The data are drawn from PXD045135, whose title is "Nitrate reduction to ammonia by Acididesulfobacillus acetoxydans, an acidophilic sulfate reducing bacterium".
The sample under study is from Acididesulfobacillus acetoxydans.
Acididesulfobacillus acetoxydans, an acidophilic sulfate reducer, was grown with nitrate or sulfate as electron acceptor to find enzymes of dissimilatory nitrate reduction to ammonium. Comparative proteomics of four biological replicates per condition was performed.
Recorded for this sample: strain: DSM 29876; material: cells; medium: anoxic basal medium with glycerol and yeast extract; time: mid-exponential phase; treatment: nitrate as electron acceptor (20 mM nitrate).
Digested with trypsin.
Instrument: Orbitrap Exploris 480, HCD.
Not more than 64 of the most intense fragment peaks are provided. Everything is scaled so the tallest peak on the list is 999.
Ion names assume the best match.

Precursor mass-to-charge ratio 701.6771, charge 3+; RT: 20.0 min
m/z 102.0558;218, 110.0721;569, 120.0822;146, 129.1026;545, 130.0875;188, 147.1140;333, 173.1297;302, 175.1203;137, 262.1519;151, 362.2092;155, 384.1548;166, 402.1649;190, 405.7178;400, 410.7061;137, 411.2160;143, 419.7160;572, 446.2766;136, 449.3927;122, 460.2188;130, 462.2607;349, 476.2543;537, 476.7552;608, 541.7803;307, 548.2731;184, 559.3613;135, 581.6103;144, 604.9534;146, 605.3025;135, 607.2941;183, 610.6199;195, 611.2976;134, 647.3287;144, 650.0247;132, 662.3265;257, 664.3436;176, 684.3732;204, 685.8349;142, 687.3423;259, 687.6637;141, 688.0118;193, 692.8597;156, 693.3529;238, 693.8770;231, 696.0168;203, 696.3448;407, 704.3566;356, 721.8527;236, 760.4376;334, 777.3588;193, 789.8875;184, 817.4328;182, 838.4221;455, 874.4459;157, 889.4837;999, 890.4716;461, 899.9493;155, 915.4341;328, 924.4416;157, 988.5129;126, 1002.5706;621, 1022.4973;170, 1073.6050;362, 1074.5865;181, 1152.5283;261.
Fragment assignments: [(102.0558, "immonium E"), (110.0721, "immonium H"), (129.1026, "y1-H2O"), (130.0875, "y1-NH3"), (147.1140, "y1"), (362.2092, "y3"), (410.7061, "b8-H2O++"), (419.7160, "b8++"), (476.2543, "b9++"), (476.7552, "b9++ isotope"), (541.7803, "b10++"), (607.2941, "b11++"), (662.3265, "y5"), (777.3588, "y6"), (789.8875, "b14++"), (838.4221, "b8"), (1152.5283, "y9")]
Putative peptide: SGIGRETHLMMLDHYSQK [99%]
Modifications: none
Formula: C89H143N27O28S2
Cleavages seen: 9 of 17
Protein match: Aldehyde dehydrogenase B (DEACI_0771, A0A8S0WW96)
Taxon: Acididesulfobacillus acetoxydans
Looks chimeric with: GGSEAIESNIALSR/2 at m/z 702.36, with y1 175.1203, y2 262.1519, b5 402.1649, y4 446.2766, y5 559.3613, y7 760.4376, y8 889.4837, y9 1002.5706, y10 1073.6050